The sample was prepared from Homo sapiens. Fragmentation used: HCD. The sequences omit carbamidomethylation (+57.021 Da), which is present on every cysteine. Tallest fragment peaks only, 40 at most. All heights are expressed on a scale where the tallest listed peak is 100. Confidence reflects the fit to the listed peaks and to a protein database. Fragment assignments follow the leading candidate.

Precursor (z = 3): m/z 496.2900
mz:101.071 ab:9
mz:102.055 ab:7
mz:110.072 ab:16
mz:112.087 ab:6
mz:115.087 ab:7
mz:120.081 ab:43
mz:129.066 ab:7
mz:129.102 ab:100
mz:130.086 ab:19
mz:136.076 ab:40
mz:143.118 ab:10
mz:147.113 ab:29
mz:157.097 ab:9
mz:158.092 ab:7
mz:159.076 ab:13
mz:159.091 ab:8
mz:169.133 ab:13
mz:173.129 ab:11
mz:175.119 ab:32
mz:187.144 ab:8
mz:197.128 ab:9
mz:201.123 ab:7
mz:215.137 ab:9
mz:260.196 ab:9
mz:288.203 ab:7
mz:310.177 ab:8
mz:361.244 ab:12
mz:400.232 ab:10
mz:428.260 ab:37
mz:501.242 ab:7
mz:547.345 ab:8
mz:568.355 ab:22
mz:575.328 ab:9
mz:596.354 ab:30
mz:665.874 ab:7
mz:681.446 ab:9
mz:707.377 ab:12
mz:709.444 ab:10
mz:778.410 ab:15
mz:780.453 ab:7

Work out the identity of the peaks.
147.113  y(1) +K
260.196  y(2) +I
361.244  y(3) +T
547.345  y(5) +SV
707.377  y(6) +C
778.410  y(7) +A
665.874  y(12)++
157.097  b(2) +GV
400.232  b(4) +SR
596.354  b(6) +PV
709.444  b(7) +I
130.086  y(1)-NH3
129.102  a(2)
568.355  a(6)
169.133  int PV-CO
173.129  int VT-CO
187.144  int TI-CO
197.128  int PV
201.123  int VT
215.137  int TI
112.087  imm. R-NH3

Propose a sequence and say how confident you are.
GVSRPVIACSVTIK (90%)

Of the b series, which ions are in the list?
b2, b4, b6 and b7.

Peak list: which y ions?
y1, y2, y3, y5, y6, y7 and y12.

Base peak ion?
At m/z 129.102 the ion is a(2), which denotes the first 2 residues (GV), charge 1+, minus CO.